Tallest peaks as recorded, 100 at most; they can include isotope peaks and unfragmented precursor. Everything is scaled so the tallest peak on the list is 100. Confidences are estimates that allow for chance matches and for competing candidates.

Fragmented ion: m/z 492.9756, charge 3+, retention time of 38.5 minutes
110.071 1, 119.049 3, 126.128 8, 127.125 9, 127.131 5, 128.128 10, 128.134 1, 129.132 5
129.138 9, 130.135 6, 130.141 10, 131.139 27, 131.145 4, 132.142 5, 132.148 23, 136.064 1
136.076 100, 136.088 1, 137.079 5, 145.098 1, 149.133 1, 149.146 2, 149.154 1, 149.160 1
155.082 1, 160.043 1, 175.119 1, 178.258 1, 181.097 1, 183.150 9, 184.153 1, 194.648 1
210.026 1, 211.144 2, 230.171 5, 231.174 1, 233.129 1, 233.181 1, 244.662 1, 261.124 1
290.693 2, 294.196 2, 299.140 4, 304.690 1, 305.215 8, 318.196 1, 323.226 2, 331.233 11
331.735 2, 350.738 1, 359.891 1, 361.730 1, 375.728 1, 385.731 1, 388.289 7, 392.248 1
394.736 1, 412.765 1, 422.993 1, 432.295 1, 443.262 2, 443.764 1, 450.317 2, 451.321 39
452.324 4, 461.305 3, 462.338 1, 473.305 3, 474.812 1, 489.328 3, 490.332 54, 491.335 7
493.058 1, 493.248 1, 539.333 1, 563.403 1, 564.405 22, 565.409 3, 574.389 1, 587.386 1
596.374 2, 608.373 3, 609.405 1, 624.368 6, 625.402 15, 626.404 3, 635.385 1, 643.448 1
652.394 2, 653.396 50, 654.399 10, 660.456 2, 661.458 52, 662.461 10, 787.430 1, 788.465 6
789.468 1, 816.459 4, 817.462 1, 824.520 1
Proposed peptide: GK(+304.21)YYPLK(+304.21)
How sure: 0.98
Close rivals: nothing close
PTMs: a TMTpro tag on K2 and a TMTpro tag on K7 | Chemical formula: C59[13C]14H115N11[15N]4O16 | Matched intensity: 87% | Bonds covered: 5 of 6 | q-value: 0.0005 | Precursor neutral mass: 1475.905 Da
Marked peaks: 126.128 tag reporter, 127.125 tag reporter, 127.131 tag reporter, 128.128 tag reporter, 128.134 tag reporter, 129.132 tag reporter, 129.138 tag reporter, 130.135 tag reporter, 130.141 tag reporter, 131.139 tag reporter, 131.145 tag reporter, 132.142 tag reporter, 132.148 tag reporter, 136.076 Imm-Y, 137.079 Imm-Y isotope, 183.150 int PL-CO, 184.153 int PL-CO isotope, 211.144 int PL, 233.129 int YP-CO, 261.124 int YP, 305.215 intact tag, 318.196 b(3)-H2O^2, 331.233 y(3)^2, 331.735 y(3)^2 isotope, 412.765 y(4)^2, 451.321 y(1), 452.324 y(1) isotope, 462.338 a(2), 473.305 b(2)-NH3, 490.332 b(2), 491.335 b(2) isotope, 564.405 y(2), 565.409 y(2) isotope, 596.374 int K(+304.21)Y, 625.402 a(3), 626.404 a(3) isotope, 635.385 b(3)-H2O, 643.448 y(3)-H2O, 653.396 b(3), 654.399 b(3) isotope, 661.458 y(3), 662.461 y(3) isotope, 788.465 a(4), 789.468 a(4) isotope, 816.459 b(4), 817.462 b(4) isotope, 824.520 y(4)

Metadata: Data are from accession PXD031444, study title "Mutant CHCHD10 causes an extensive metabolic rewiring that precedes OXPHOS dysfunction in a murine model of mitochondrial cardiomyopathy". The sample was obtained from Mus musculus. The sample: material: heart. Proteolysis was carried out with trypsin. Instrument: Orbitrap Fusion Lumos; fragmentation: HCD.